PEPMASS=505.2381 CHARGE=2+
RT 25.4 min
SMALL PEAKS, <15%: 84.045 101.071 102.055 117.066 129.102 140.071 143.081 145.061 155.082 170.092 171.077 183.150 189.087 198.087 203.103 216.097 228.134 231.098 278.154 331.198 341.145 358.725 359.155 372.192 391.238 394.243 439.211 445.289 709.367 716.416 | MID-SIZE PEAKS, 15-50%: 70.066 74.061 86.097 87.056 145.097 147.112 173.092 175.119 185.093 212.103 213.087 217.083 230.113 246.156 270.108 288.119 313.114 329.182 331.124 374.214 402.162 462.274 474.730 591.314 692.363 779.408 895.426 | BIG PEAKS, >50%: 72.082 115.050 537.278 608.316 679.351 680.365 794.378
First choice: [+43.0058]-ATDAAYQAR
Certainty: 0.99
Protein match: Bromodomain-containing protein 8 (BRD8, Q9H0E9); Residues: 162-170; Species: Homo sapiens; Observed mass: 1008.462 Da; Stretches of unproven order: none
Marked peaks: 74.061: immonium T; 84.045: immonium Q-17; 87.056: a1; 101.071: immonium Q; 115.050: b1; 143.081: internal AA; 175.119: y1; 189.087: internal TD-28; 198.087: b2-18; 216.097: b2; 217.083: internal TD; 246.156: y2; 270.108: internal TDA-18; 288.119: internal TDA; 313.114: b3-18; 331.124: b3; 359.155: internal TDAA; 374.214: y3; 402.162: b4; 439.211: y8-18^2; 537.278: y4; 608.316: y5; 679.351: y6; 794.378: y7; 895.426: y8

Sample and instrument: Source organism: Homo sapiens. Sample conditions: strain: U2OS; treatment: hydroxyurea; time: 2 h; extract: His10-SUMO-2 conjugate purification (denaturing). The digesting enzyme was trypsin. The technique used to fragment the peptides was HCD.